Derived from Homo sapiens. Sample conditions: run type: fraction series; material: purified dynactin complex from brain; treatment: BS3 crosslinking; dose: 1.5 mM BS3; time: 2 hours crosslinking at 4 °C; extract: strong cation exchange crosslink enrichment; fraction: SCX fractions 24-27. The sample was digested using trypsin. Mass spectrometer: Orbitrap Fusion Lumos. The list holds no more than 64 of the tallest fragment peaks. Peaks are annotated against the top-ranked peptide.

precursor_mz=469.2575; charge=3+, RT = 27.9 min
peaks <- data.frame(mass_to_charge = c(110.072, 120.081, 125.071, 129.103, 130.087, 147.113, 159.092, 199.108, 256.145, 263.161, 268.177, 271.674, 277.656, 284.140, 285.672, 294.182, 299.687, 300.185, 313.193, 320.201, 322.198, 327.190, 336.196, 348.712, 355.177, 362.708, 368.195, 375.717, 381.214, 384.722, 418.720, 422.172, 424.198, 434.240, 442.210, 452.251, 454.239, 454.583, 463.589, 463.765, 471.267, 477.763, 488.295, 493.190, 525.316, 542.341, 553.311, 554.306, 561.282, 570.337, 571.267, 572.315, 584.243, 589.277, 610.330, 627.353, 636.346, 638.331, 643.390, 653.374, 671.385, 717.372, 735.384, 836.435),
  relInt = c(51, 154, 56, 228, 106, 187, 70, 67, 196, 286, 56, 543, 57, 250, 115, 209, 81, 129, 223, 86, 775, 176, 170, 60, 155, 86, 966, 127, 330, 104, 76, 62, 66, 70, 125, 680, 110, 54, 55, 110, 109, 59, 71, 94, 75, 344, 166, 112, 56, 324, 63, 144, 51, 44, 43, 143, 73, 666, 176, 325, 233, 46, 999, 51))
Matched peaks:
147.113	y1
294.182	y2
381.214	y3
452.251	y4
638.331	y5
735.384	y6
368.195	y6 2+
836.435	y7
418.720	y7 2+
561.282	y10 2+
471.267	b4
570.337	b5
285.672	b5 2+
671.385	b6
336.196	b6 2+
384.722	b7 2+
477.763	b8 2+
129.103	y1-H2O
130.087	y1-NH3
434.240	y4-H2O
717.372	y6-H2O
268.177	b2-NH3
454.239	b4-NH3
553.311	b5-NH3
653.374	b6-H2O
327.190	b6-H2O 2+
375.717	b7-H2O 2+
542.341	a5
643.390	a6
199.108	int. TP
256.145	int. PW-CO
284.140	int. PW
355.177	int. PWA
442.210	int. PWAS
589.277	int. PWASF
120.081	imm F
159.092	imm W
Proposed peptide: KREGVTPWASFK - 0.99
Chemical formula: C65H100N18O17
Precursor error: -0.5 ppm
Cleavages seen: 9 of 11
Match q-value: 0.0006
From protein: A-kinase anchor protein 12 (AKAP12, Q02952)
Residues: 603-614
Protein's organism: Homo sapiens